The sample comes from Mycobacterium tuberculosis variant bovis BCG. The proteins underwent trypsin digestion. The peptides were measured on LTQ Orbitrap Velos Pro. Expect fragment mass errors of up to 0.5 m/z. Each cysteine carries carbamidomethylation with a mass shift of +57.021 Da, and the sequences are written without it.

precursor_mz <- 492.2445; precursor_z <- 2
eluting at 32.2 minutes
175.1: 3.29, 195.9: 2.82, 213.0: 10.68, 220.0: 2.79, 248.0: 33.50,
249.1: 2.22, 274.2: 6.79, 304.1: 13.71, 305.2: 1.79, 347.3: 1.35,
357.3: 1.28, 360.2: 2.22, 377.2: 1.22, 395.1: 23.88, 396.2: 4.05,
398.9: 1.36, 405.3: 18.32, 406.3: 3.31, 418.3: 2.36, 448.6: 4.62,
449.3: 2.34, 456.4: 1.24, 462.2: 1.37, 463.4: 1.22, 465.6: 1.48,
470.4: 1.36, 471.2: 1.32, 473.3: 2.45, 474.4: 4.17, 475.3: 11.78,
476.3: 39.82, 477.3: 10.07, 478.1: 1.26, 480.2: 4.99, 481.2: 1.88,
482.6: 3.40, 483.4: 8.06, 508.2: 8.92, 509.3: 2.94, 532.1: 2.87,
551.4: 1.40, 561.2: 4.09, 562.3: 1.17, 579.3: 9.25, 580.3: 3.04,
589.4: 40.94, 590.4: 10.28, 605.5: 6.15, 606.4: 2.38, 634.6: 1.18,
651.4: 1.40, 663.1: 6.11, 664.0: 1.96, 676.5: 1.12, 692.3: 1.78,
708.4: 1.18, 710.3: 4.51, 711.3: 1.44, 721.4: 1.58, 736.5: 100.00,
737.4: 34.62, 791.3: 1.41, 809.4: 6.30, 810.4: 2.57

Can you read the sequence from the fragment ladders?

For the precursor at m/z 492.2445 in charge state 2+, the neutral mass is 982.474 Da.

We read the y series from the C-terminus, starting from water plus a proton (19.018):
y1 175.1: +156.1 = R
y2 274.2: +99.1 = V
y3 405.3: +131.1 = M
y4 476.3: +71.0 = A
y5 589.4: +113.1 = L/I
y6 736.5: +147.1 = F
From the final y ion to the full peptide (MH+): 247.0 = possibly C(+57.02) + S (order not shown)

b ladder, starting at 1.007 for a proton, read from the N-terminus:
b2 248.0: +247.0 = possibly C(+57.02) + S (order not shown)
b3 395.1: +147.1 = F
b4 508.2: +113.1 = L/I
b5 579.3: +71.1 = A
b6 710.3: +131.0 = M
b7 809.4: +99.1 = V
From the final b ion to the whole peptide (MH+ minus water): 156.1 = R

Combined: {247.0}FLAMVR. These steps give only the mass of each gap. Any L could be I.

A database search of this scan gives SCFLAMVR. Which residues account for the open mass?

247.0 Da is SC[+57.0215], whose residues add up to 247.063.
Its calculated mass is 982.473 Da, and the precursor gives 982.474.

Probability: 0.99
Explained peaks:
y1	175.1
a2	220.0
b2	248.0
y2	274.2
b3	395.1
b3 13C	396.2
y3	405.3
y3 13C	406.3
y4	476.3
y4 13C	477.3
a4	480.2
p-18^2+	483.4
b4	508.2
b4 13C	509.3
b5-18	561.2
b5-18 13C	562.3
b5	579.3
b5 13C	580.3
y5	589.4
y5 13C	590.4
b6	710.3
b6 13C	711.3
y6	736.5
y6 13C	737.4
b7	809.4
b7 13C	810.4